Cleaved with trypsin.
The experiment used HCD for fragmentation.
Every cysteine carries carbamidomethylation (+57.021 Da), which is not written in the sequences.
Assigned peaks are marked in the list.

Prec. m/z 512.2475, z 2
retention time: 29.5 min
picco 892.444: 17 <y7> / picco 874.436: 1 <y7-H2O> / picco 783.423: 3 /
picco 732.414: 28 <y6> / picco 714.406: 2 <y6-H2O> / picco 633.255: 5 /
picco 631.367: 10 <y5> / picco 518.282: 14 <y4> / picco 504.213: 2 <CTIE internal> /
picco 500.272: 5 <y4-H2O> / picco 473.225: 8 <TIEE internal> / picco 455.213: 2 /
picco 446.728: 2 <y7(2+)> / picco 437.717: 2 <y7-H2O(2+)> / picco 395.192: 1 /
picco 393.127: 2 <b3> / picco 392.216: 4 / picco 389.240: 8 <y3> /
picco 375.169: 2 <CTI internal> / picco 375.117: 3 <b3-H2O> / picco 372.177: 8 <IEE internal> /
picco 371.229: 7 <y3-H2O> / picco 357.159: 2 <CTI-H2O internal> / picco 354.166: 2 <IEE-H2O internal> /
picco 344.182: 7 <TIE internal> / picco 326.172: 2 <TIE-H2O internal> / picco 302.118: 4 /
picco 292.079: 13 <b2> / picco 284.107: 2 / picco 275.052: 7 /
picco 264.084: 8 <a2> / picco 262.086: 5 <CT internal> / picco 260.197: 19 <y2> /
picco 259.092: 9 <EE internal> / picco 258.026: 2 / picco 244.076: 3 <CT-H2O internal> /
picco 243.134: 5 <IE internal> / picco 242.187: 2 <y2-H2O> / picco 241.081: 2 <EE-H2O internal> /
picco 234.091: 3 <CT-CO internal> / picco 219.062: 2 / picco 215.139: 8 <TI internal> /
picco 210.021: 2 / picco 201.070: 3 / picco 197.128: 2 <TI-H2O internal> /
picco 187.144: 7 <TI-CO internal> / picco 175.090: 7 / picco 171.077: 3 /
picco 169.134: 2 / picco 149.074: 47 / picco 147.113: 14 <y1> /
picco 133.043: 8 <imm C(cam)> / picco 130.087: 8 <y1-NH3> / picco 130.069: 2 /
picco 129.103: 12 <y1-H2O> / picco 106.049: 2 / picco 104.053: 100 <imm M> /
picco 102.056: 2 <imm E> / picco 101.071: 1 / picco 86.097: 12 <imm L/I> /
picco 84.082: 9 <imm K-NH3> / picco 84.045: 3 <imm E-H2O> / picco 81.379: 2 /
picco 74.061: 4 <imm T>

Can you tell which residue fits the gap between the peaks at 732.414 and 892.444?
The residue mass of cysteine (C) with carbamidomethylation is 160.031, which matches the gap of 160.030.

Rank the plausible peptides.
MCTIEELK - 99%

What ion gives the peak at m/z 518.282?
The ion y4 gives the peak at m/z 518.282; it corresponds to the last 4 residues (EELK), charge 1+.

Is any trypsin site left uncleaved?
There are none.